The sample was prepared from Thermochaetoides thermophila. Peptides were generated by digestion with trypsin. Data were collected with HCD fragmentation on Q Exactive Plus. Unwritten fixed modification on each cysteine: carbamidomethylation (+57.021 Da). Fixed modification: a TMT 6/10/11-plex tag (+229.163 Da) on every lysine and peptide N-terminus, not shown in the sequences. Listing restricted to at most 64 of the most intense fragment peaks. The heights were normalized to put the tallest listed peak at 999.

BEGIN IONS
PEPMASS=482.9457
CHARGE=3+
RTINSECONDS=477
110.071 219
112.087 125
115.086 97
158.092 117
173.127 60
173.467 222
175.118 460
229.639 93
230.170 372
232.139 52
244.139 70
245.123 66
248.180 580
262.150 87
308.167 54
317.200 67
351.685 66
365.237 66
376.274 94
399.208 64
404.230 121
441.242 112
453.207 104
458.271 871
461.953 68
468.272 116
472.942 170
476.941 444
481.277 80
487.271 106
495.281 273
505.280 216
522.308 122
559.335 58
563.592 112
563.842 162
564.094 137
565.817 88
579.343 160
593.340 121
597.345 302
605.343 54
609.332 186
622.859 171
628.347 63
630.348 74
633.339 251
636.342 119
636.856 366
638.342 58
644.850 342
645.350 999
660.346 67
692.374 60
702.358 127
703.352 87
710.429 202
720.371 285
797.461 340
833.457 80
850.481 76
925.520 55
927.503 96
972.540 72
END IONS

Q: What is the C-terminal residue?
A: Arginine [R].

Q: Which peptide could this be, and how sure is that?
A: {"SSTQSLRPVSR": 0.99}

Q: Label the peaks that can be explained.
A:
  458.27 y4
  175.12 y1
  476.94 precursor-H2O^3+
  230.17 whole tag
  636.86 b10^2+
  797.46 y7-NH3
  597.35 y5-NH3
  720.37 b5
  495.28 b7^2+
  633.34 b4
  505.28 b3
  710.43 y6-NH3
  702.36 b5-H2O
  112.09 immonium R-NH3
  404.23 b2
  593.34 b9^2+
  158.09 y1-NH3
  441.24 y4-NH3
  487.27 b3-H2O
  229.64 y4^2+
  565.82 y10^2+
  703.35 b5-NH3
  262.15 y2
  833.46 b6
  972.54 b7-NH3
  244.14 y2-H2O
  317.20 b1
  245.12 y2-NH3
  628.35 b10-NH3^2+
  692.37 a5
  925.52 y8-NH3
  605.34 a4